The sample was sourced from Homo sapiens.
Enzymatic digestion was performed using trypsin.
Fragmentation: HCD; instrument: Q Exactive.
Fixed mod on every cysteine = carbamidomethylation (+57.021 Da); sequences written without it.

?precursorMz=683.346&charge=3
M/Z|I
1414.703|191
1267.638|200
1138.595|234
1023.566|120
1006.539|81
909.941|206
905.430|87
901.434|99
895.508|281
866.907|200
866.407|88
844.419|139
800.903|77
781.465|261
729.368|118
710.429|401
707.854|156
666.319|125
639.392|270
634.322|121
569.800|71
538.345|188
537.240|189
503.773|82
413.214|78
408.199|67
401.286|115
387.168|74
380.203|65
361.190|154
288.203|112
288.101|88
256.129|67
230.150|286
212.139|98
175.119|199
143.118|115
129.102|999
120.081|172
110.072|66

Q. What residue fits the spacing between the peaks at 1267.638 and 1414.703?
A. The gap is 147.065, which matches phenylalanine (F), residue mass 147.068.

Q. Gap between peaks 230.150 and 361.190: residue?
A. That is a gap of 131.040, so it matches methionine (M) (residue mass 131.040).

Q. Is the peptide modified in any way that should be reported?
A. The answer is no.

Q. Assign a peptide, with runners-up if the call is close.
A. TKMSSVFEDQNAATHLIR, 99%

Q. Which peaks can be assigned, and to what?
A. [(110.072, "imm(H)"), (120.081, "imm(F)"), (175.119, "y1"), (212.139, "b2-H2O"), (230.150, "b2"), (288.203, "y2"), (361.190, "b3"), (401.286, "y3"), (503.773, "y9-NH3^2"), (538.345, "y4"), (569.800, "y10^2"), (634.322, "b6"), (639.392, "y5"), (707.854, "y12^2"), (710.429, "y6"), (781.465, "y7"), (800.903, "y14^2"), (844.419, "y15^2"), (895.508, "y8"), (901.434, "y16-NH3^2"), (909.941, "y16^2"), (1006.539, "y9-NH3"), (1023.566, "y9"), (1138.595, "y10"), (1267.638, "y11"), (1414.703, "y12")]

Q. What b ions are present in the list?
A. b2, b3 and b6.